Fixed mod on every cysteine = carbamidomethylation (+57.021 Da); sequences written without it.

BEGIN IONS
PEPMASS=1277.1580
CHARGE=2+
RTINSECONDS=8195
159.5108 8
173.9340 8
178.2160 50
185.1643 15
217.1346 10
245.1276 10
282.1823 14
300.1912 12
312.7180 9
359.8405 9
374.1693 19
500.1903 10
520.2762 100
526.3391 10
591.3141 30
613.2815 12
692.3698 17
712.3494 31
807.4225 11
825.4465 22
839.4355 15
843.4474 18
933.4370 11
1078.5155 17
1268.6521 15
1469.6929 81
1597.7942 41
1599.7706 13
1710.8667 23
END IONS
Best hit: VLSVDESIIKPEQEFFTAPFEK
Confidence: probable
Error: -1.4 ppm
Bonds covered: 8 of 21
From protein: Anoctamin-6 (ANO6, Q4KMQ2)
Position in protein: 167-188
Species: Homo sapiens
Measured neutral mass: 2552.301 Da
Residues the ladder does not order: V1-S3, V4-I8, P11-F15, P19-K22
Peak identities:
m/z 185.1643: a2
m/z 217.1346: internal PF-28
m/z 245.1276: internal PF
m/z 282.1823: b3-18
m/z 300.1912: b3
m/z 374.1693: internal PFE
m/z 520.2762: y4
m/z 591.3141: y5
m/z 692.3698: y6
m/z 712.3494: b7-18
m/z 825.4465: b8-18
m/z 839.4355: y7
m/z 843.4474: b8
m/z 1268.6521: prec-17^2+
m/z 1469.6929: y12
m/z 1597.7942: y13
m/z 1710.8667: y14

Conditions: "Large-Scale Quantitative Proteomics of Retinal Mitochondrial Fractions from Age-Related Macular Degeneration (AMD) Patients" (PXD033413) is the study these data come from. Sample source (organism): Homo sapiens. Sample details: material: retinal pigment epithelium, organelle-enriched fraction; clinical group: early AMD (Minnesota Grading System stage 2). Proteins were subjected to digestion with trypsin. Instrument: Orbitrap Fusion Lumos.